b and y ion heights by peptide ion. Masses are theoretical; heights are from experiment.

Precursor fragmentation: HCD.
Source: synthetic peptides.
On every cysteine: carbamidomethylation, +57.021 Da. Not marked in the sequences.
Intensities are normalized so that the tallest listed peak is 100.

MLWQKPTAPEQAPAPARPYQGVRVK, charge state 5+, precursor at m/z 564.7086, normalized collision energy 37
147.113, 2 [y1+];
245.132, 14 [b2+];
246.181, 1 [y2+];
402.282, 1 [y3+];
424.251, 14 [y11+++];
431.211, 4 [b3+];
443.236, 2 [b7++];
447.930, 1 [y12+++];
473.777, 1 [y8++];
478.755, 3 [b8++];
480.281, 4 [y13+++];
501.351, 1 [y4+];
503.960, 1 [y14+++];
527.281, 1 [b9++];
551.828, 2 [y9++];
558.372, 6 [y5+];
559.270, 3 [b4+];
587.346, 6 [y10++];
591.802, 1 [b10++];
622.011, 1 [y17+++];
625.330, 2 [b17+++];
635.873, 84 [y11++];
671.391, 22 [y12++];
686.431, 1 [y6+];
687.365, 1 [b5+];
719.917, 100 [y13++];
755.436, 16 [y14++];
784.417, 1 [b6+];
819.465, 7 [y15++];
883.987, 3 [y16++];
885.465, 1 [b7+];
932.513, 2 [y17++];
946.547, 7 [y8+];
956.502, 4 [b8+];
1067.082, 1 [y20++];
1182.598, 1 [b10+]

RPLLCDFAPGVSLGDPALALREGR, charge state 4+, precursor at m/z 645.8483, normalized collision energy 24
175.119, 1 [y1+];
232.140, 1 [y2+];
378.197, 3 [b6++];
451.731, 8 [b7++];
480.329, 1 [b4+];
485.276, 1 [y14+++];
487.250, 18 [b8++];
491.793, 13 [y9++];
535.776, 1 [b9++];
536.634, 100 [y16+++];
549.307, 2 [y10++];
560.313, 6 [y17+++];
564.287, 4 [b10++];
577.817, 24 [y11++];
613.821, 4 [b11++];
634.359, 10 [y12++];
640.360, 5 [b5+];
657.337, 2 [b12++];
677.875, 34 [y13++];
727.410, 5 [y14++];
742.390, 1 [b14++];
755.387, 9 [b6+];
755.920, 14 [y15++];
804.447, 49 [y16++];
839.965, 4 [y17++];
902.455, 9 [b7+];
973.492, 36 [b8+];
982.579, 2 [y9+];
1127.567, 3 [b10+]

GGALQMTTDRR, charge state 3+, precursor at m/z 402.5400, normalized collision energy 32
115.050, 15 [b2+];
166.114, 36 [y2++];
175.119, 85 [y1+];
186.087, 21 [b3+];
274.151, 3 [y4++];
324.675, 12 [y5++];
331.220, 37 [y2+];
390.195, 53 [y6++];
454.224, 100 [y7++];
510.766, 83 [y8++];
546.285, 45 [y9++];
547.295, 11 [y4+]

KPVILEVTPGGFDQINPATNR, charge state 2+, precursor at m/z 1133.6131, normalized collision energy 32
175.119, 3 [y1+];
226.155, 7 [b2+];
289.162, 2 [y2+];
325.223, 19 [b3+];
390.210, 3 [y3+];
438.307, 26 [b4+];
461.247, 1 [y4+];
551.392, 20 [b5+];
558.299, 15 [y5+];
672.342, 10 [y6+];
680.434, 25 [b6+];
693.842, 2 [y13++];
779.503, 34 [b7+];
785.426, 3 [y7+];
880.550, 38 [b8+];
913.485, 24 [y8+];
977.603, 1 [b9+];
1028.512, 4 [y9+];
1069.566, 3 [y20++];
1175.580, 2 [y10+];
1232.602, 5 [y11+];
1238.714, 1 [b12+];
1289.623, 12 [y12+];
1353.741, 2 [b13+];
1386.676, 100 [y13+];
1487.724, 41 [y14+];
1586.792, 24 [y15+];
1594.884, 2 [b15+];
1708.927, 3 [b16+];
1715.835, 18 [y16+];
1828.919, 16 [y17+];
1942.003, 7 [y18+]

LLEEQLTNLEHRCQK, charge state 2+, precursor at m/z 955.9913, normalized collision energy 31
227.175, 48 [b2+];
275.171, 6 [y2+];
356.218, 26 [b3+];
435.202, 19 [y3+];
485.261, 20 [b4+];
591.303, 54 [y4+];
593.293, 6 [y9++];
613.319, 30 [b5+];
649.835, 11 [y10++];
713.865, 20 [y11++];
726.403, 20 [b6+];
728.362, 86 [y5+];
778.386, 45 [y12++];
818.909, 10 [b13++];
827.451, 9 [b7+];
842.907, 54 [y13++];
857.405, 59 [y6+];
882.939, 36 [b14++];
899.449, 23 [y14++];
941.494, 9 [b8+];
970.489, 31 [y7+];
1054.578, 13 [b9+];
1084.532, 47 [y8+];
1183.620, 6 [b10+];
1185.579, 100 [y9+];
1298.663, 50 [y10+];
1320.679, 9 [b11+];
1426.722, 20 [y11+];
1476.781, 8 [b12+];
1555.765, 14 [y12+];
1684.807, 9 [y13+]

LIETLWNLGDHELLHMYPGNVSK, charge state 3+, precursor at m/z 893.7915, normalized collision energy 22
147.113, 9 [y1+];
227.175, 28 [b2+];
234.145, 8 [y2+];
356.218, 6 [b3+];
457.266, 21 [b4+];
516.750, 12 [y9++];
570.350, 25 [b5+];
573.292, 100 [y10++];
601.330, 13 [y6+];
756.429, 42 [b6+];
764.394, 13 [y7+];
820.398, 7 [y14++];
824.441, 8 [b14++];
848.909, 36 [y15++];
905.451, 12 [y16++];
962.473, 46 [y17++];
1055.512, 83 [y18++];
1112.054, 22 [y19++];
1162.578, 24 [y20++];
1227.099, 31 [y21++]

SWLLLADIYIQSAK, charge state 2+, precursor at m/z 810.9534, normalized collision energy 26
147.113, 4 [y1+];
274.119, 64 [b2+];
305.182, 13 [y3+];
387.203, 76 [b3+];
433.241, 15 [y4+];
500.287, 33 [b4+];
546.325, 15 [y5+];
613.371, 8 [b5+];
709.388, 26 [y6+];
822.472, 8 [y7+];
937.499, 55 [y8+];
1008.536, 100 [y9+];
1121.620, 75 [y10+];
1234.704, 52 [y11+];
1347.788, 23 [y12+]

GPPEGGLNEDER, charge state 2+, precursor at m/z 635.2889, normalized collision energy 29
155.081, 34 [b2+];
175.119, 2 [y1+];
252.134, 5 [b3+];
304.162, 16 [y2+];
381.177, 4 [b4+];
419.188, 2 [y3+];
438.198, 3 [b5+];
495.220, 1 [b6+];
548.231, 2 [y4+];
558.252, 14 [y10++];
606.778, 17 [y11++];
608.304, 1 [b7+];
662.274, 5 [y5+];
775.358, 3 [y6+];
832.380, 8 [y7+];
889.401, 27 [y8+];
966.416, 2 [b10+];
1018.444, 13 [y9+];
1115.496, 100 [y10+]

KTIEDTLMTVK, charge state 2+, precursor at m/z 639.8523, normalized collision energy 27
147.113, 32 [y1+];
230.150, 13 [b2+];
246.181, 13 [y2+];
343.234, 5 [b3+];
347.229, 17 [y3+];
472.277, 8 [b4+];
478.269, 9 [y4+];
517.265, 4 [b9++];
587.304, 7 [b5+];
591.353, 3 [y5+];
692.401, 17 [y6+];
801.435, 8 [b7+];
807.428, 24 [y7+];
932.476, 16 [b8+];
936.471, 48 [y8+];
1033.523, 17 [b9+];
1049.555, 74 [y9+];
1132.592, 32 [b10+];
1150.602, 100 [y10+]

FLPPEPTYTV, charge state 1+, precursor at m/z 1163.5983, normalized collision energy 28
219.134, 1 [y2+];
261.160, 2 [b2+];
358.213, 1 [b3+];
382.197, 1 [y3+];
455.265, 1 [b4+];
580.298, 10 [y5+];
584.308, 1 [b5+];
681.361, 1 [b6+];
709.340, 1 [y6+];
782.408, 1 [b7+];
806.393, 3 [y7+];
903.446, 100 [y8+];
945.472, 3 [b8+];
1016.530, 1 [y9+];
1046.519, 2 [b9+]